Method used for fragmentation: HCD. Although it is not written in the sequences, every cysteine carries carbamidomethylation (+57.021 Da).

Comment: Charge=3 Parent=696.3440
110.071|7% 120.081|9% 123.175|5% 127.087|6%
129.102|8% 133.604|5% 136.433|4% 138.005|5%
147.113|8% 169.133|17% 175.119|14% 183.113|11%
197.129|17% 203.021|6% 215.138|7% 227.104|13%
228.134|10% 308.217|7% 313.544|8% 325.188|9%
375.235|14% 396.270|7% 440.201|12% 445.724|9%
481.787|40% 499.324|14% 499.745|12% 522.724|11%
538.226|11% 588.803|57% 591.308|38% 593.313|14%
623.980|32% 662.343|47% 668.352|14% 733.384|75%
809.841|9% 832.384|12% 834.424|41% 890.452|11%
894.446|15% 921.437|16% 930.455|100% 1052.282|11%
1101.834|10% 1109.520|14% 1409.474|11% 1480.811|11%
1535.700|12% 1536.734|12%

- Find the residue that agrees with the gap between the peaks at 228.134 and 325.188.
  The spacing comes out at 97.054. That corresponds to proline (P), residue mass 97.053.

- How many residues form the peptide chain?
  Residue count: 20.

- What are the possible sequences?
  1) GAVPVQSHSENFTAATDLSR | 99%

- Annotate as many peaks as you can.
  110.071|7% [imm. H] 120.081|9% [imm. F] 123.175|5% [n/a] 127.087|6% [n/a]
129.102|8% [n/a] 133.604|5% [n/a] 136.433|4% [n/a] 138.005|5% [n/a]
147.113|8% [n/a] 169.133|17% [int. VP-CO] 175.119|14% [y1] 183.113|11% [n/a]
197.129|17% [int. VP] 203.021|6% [n/a] 215.138|7% [n/a] 227.104|13% [n/a]
228.134|10% [b3] 308.217|7% [n/a] 313.544|8% [n/a] 325.188|9% [b4]
375.235|14% [y3] 396.270|7% [n/a] 440.201|12% [n/a] 445.724|9% [n/a]
481.787|40% [n/a] 499.324|14% [n/a] 499.745|12% [n/a] 522.724|11% [n/a]
538.226|11% [n/a] 588.803|57% [n/a] 591.308|38% [y5] 593.313|14% [n/a]
623.980|32% [n/a] 662.343|47% [y6] 668.352|14% [n/a] 733.384|75% [y7]
809.841|9% [n/a] 832.384|12% [y15++] 834.424|41% [y8] 890.452|11% [n/a]
894.446|15% [n/a] 921.437|16% [y17-H2O++] 930.455|100% [y17++] 1052.282|11% [n/a]
1101.834|10% [n/a] 1109.520|14% [n/a] 1409.474|11% [n/a] 1480.811|11% [n/a]
1535.700|12% [y14] 1536.734|12% [n/a]

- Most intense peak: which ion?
  m/z 930.455 is identified as y17++, representing the last 17 residues (PVQSHSENFTAATDLSR), charge 2+.